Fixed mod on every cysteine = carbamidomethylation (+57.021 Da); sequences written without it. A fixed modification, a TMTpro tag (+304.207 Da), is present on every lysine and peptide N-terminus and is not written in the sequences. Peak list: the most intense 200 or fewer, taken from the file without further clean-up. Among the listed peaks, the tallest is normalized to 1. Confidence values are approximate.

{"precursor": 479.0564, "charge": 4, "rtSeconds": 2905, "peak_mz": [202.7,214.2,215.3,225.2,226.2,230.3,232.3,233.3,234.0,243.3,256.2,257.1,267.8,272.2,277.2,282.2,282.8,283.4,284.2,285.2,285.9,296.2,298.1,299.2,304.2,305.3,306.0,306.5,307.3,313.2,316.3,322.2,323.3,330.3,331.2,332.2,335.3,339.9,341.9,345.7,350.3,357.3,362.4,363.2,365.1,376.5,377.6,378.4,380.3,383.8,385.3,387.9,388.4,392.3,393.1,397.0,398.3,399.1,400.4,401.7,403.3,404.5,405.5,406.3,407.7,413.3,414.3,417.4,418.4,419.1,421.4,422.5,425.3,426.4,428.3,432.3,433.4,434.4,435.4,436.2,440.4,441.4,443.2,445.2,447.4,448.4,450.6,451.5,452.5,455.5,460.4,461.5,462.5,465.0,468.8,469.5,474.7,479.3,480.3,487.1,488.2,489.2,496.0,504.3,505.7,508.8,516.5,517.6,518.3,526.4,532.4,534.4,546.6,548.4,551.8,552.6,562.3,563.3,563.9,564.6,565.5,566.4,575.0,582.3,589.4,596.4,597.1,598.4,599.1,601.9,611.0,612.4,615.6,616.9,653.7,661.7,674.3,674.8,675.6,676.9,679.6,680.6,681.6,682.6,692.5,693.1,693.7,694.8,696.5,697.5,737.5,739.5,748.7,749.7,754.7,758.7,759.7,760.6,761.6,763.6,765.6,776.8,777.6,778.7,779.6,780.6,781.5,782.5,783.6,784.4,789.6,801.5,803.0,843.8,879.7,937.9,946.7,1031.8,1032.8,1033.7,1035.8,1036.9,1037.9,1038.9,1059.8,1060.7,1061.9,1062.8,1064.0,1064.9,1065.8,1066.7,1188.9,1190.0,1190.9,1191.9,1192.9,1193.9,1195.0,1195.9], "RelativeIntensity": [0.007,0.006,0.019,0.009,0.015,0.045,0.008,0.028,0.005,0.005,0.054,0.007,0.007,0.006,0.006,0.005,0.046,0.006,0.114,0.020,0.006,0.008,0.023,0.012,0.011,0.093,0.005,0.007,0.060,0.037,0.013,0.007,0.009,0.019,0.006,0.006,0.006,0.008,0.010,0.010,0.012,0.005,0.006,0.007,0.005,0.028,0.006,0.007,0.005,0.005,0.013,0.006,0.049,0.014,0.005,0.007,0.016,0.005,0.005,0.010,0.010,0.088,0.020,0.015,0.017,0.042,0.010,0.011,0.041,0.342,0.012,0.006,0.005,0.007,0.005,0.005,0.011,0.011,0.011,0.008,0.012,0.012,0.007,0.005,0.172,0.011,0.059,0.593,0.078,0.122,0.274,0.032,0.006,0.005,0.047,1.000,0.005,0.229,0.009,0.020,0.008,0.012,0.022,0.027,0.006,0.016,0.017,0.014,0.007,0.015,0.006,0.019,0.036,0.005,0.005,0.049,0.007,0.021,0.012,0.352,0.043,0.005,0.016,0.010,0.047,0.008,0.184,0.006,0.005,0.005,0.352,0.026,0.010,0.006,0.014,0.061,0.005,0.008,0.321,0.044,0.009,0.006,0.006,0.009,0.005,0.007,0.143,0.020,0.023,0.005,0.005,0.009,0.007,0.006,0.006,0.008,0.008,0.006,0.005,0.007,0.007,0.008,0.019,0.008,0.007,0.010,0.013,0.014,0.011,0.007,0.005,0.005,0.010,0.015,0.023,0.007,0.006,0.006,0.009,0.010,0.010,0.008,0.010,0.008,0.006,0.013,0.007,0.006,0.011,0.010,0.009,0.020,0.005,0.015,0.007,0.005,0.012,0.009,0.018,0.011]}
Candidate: VKTPWELK
Certainty: 99%
Chemical formula: C72[13C]21H152N14[15N]6O21
Monoisotopic mass: 1912.1968 Da
Explained intensity: 55%
Bonds covered: 7 of 7
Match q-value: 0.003
Precursor neutral mass: 1912.196 Da
Fragment ions:
  282.8 y2(2+)
  376.5 a1
  404.5 b1
  405.5 b1+i
  419.1 b2(2+)
  451.5 y1
  452.5 y1+i
  460.4 b3-H2O(2+)
  469.5 b3(2+)
  504.3 y7(3+)
  546.6 y2-H2O
  564.6 y2
  565.5 y2+i
  611.0 b5(2+)
  675.6 b6(2+)
  693.7 y3
  694.8 y3+i
  879.7 y4

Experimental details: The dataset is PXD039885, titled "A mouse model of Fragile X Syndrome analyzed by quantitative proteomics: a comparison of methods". The sample material stems from Mus musculus. Experimental condition: material: cerebellum; tmt mix: wild type and Fmr1 knockout. Peptides were produced with trypsin as the protease. Fragmentation by HCD; spectra measured on Orbitrap Eclipse. Fragments were measured at unit resolution, so match them within 0.5 m/z.